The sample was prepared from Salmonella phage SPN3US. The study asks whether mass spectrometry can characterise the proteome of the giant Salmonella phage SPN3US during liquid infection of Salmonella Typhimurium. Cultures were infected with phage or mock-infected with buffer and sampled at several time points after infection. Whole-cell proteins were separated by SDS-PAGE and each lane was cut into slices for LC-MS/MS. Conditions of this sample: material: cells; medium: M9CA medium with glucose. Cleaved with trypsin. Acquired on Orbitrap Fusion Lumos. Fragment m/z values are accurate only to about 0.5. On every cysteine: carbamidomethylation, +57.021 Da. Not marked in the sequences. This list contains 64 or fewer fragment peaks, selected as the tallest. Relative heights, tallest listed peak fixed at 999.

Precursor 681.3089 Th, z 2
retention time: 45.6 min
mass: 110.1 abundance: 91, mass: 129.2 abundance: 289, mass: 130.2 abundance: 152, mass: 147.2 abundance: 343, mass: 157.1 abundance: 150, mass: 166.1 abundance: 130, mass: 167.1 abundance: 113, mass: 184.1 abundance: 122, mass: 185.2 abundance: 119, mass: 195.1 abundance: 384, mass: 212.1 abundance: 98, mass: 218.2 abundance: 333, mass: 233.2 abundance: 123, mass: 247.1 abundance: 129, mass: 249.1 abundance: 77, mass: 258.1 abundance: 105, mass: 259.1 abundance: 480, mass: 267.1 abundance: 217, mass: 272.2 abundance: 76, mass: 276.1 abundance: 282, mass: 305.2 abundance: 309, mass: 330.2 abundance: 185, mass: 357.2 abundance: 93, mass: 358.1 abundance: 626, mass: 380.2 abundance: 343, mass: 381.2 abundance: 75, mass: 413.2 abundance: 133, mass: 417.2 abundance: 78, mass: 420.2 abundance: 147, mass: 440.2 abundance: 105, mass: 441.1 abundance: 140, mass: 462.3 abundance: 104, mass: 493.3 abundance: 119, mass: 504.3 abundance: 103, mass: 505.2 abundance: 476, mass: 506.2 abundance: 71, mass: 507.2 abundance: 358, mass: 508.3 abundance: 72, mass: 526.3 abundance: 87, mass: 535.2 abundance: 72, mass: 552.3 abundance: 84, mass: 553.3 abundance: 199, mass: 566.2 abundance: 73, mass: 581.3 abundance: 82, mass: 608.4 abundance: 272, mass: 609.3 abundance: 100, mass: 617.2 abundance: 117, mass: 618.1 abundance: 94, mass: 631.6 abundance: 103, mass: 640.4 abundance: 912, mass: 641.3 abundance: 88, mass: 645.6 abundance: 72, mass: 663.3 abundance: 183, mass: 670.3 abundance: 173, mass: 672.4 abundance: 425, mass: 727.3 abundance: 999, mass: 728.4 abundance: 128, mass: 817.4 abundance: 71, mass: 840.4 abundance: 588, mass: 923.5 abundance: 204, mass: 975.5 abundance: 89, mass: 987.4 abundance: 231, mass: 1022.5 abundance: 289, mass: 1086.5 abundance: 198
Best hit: QM(+15.99)VM(+15.99)IGYSDSAK
Conf.: 99%
Modified residues: oxidation on M2 and oxidation on M4 | Calculated mass: 1360.6003 Da | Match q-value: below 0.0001 | Measured neutral mass: 1360.603 Da | Order not fixed by the main ion series: Q1-M2
Peak assignments: 727.3 -> y7, 358.1 -> b3-NH3, 840.4 -> y8, 259.1 -> b2-NH3, 505.2 -> b4-NH3, 672.4 -> parent-H2O++, 507.2 -> y5, 147.2 -> y1, 218.2 -> y2, 305.2 -> y3, 129.2 -> y1-H2O, 276.1 -> b2, 987.4 -> y9, 1086.5 -> y10, 670.3 -> y6, 420.2 -> y4, 728.4 -> y7 isotope, 617.2 -> b5-H2O or y11++, 258.1 -> b2-H2O, 504.3 -> b4-H2O, 357.2 -> b3-H2O, 508.3 -> y5 isotope, 506.2 -> b4-NH3 isotope